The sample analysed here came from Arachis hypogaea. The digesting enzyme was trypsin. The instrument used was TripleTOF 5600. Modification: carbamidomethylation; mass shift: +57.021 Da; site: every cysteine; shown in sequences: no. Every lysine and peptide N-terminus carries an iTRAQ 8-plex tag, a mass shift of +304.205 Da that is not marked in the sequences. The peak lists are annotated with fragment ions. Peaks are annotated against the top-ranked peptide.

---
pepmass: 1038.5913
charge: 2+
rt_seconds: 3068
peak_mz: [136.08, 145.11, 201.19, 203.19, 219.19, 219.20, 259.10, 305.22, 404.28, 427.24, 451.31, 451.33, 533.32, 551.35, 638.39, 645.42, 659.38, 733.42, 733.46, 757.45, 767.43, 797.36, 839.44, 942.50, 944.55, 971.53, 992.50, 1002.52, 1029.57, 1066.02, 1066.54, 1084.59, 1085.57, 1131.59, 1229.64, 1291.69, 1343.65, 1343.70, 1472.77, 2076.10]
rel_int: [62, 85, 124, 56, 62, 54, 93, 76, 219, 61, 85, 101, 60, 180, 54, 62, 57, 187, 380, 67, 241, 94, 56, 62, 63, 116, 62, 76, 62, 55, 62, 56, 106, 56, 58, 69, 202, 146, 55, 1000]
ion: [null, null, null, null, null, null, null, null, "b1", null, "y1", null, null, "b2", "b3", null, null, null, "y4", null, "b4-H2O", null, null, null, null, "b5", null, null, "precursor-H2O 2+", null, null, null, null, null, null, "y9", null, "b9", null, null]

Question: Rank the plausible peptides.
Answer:
1. VFSFWLSGDPNAK (confidence 0.99)

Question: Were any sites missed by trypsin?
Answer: Missed sites: 0.